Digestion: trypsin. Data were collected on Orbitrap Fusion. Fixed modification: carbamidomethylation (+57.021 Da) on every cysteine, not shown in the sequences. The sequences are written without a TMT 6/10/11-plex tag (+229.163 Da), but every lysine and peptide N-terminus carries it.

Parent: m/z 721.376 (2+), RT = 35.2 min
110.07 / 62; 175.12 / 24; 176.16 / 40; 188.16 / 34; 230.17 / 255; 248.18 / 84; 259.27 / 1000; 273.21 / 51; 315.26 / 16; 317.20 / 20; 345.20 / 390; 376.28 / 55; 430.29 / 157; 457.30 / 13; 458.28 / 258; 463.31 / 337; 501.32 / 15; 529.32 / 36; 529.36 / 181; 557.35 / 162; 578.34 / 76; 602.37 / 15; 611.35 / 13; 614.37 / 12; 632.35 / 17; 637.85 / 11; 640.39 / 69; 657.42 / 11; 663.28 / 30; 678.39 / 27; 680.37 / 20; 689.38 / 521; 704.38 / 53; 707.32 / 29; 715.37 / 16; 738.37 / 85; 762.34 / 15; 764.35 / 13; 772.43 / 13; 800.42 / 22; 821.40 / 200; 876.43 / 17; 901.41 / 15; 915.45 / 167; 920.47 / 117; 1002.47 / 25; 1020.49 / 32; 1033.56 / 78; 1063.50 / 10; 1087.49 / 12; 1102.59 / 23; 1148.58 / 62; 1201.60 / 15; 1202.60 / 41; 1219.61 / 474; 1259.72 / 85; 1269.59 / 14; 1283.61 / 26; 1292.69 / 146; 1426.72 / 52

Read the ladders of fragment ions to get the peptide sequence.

Precursor m/z = 721.376, charge = 2+, neutral mass = 1440.737 Da.

y series | from C-terminus | start H2O + H+ (19.018):
y1 376.28: +357.26 = K(+229.16)
y2 463.31: +87.03 = S
y3 578.34: +115.03 = D
y4 738.37: +160.03 = C(+57.02)
Last y ion to whole peptide (MH+): 703.37 = a gap (residues unknown)

Starting from a proton (1.007), the b series reads from the N-terminus:
b1 345.20: +344.19 = D with the terminal +229.16
b2 458.28: +113.08 = L/I
b3 557.35: +99.07 = V

Joining the ladders at b 557.35 and y 738.37: 147.03 = M(+15.99)

Assigned peptide DIVM[Oxidation]CDSK, theoretical mass 1440.736 Da. The masses do not tell L from I, so that choice is not read from the ladders.

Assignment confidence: near certain, 99%
Peaks accounted for:
230.17,cleaved tag
317.20,a(1)
345.20,b(1)
376.28,y(1)
430.29,a(2)
458.28,b(2)
463.31,y(2)
529.36,a(3)
557.35,b(3)
578.34,y(3)
640.39,b(4)-CH4SO
689.38,p-CH4SO++
738.37,y(4)
800.42,b(5)-CH4SO
821.40,y(5)-CH4SO
915.45,b(6)-CH4SO
920.47,y(6)-CH4SO
1002.47,b(7)-CH4SO
1033.56,y(7)-CH4SO